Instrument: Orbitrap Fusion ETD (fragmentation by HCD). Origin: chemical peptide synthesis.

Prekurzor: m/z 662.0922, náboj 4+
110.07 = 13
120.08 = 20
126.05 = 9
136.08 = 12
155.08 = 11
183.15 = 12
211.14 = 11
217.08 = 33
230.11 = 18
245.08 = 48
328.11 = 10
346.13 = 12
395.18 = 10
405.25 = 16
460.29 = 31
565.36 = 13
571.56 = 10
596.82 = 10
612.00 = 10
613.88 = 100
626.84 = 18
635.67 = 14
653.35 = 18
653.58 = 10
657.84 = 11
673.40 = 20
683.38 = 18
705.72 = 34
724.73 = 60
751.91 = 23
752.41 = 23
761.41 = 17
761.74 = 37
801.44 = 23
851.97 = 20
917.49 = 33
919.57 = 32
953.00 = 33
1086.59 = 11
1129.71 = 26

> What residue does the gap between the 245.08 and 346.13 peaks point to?
With a residue mass of 101.05, threonine (T) matches the gap of 101.05.

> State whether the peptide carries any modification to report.
No, none.

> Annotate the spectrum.
- 673.40: y6
- 626.84: y12²⁺
- 683.38: y13²⁺
- 751.91: y14²⁺
- 801.44: y15²⁺
- 851.97: y16²⁺
- 917.49: y17²⁺
- 612.00: y17³⁺
- 953.00: y18²⁺
- 635.67: y18³⁺
- 705.72: y20³⁺
- 1086.59: y21²⁺
- 724.73: y21³⁺
- 245.08: b2
- 346.13: b3
- 328.11: b3-H2O
- 217.08: a2
- 657.84: precursor-NH3⁴⁺
- 155.08: internal GP
- 183.15: internal PL-CO
- 211.14: internal PL
- 230.11: internal TQ
- 110.07: imm. H
- 752.41: y14²⁺ isotope

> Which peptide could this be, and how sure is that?
DETQGPLAMTVHLLANSGHGSLLQR (confidence 99%)

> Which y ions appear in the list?
y6, y12, y13, y14, y15, y16, y17, y18, y20 and y21.

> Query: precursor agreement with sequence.
Calculated m/z: 662.0921; error: +0.2 ppm.

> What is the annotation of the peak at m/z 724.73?
You are looking at y21³⁺ at m/z 724.73, which corresponds to the last 21 residues (GPLAMTVHLLANSGHGSLLQR), charge 3+.